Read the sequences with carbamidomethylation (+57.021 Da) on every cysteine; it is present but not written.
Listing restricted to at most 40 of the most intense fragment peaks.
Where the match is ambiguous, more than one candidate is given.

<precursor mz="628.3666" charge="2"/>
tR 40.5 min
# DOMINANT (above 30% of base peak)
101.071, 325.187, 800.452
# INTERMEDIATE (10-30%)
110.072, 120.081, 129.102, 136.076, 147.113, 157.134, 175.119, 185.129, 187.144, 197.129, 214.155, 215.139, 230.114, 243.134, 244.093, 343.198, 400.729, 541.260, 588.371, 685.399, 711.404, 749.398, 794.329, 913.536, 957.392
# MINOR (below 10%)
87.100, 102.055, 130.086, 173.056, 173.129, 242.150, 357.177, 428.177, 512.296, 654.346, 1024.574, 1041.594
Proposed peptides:
#1 LTQLPDTNIIK	0.99
Formula: C56H98N14O18; Error: +0.2 ppm; Intensity explained: 65%; Bond coverage: 5 of 10; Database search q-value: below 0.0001; Organism: Cupriavidus necator; Neutral mass: 1254.719 Da
Explained peaks: imm(Q) = 101.071, y1-H2O+ = 129.102, y1-NH3+ = 130.086, y1+ = 147.113, a2+ = 187.144, b2-H2O+ = 197.129, int. QL-CO = 214.155, b2+ = 215.139, int. TQ = 230.114, int. QL = 242.150, b3-H2O+ = 325.187, b3+ = 343.198, y7++ = 400.729, int. PDTN = 428.177, y9-H2O++ = 512.296, int. PDTNI = 541.260, y5+ = 588.371, int. PDTNII = 654.346, y7+ = 800.452, y8+ = 913.536, y9-NH3+ = 1024.574, y9+ = 1041.594

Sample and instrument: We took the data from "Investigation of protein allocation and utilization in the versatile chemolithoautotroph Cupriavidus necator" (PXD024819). The sample was obtained from Cupriavidus necator H16. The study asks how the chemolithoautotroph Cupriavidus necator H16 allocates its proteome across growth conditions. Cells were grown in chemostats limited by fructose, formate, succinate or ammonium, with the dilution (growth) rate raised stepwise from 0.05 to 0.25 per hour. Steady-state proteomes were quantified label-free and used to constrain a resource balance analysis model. Experimental condition: strain: H16 (DSM 428); genome: GCA_000009285.2; material: whole cells; setting: chemostat steady state; medium: minimal medium, ammonium limitation (fructose carbon source); dilution rate: 0.25 per hour. Digestion protease: trypsin. The fragmentation method was HCD, and the measurements were made on Q Exactive HF.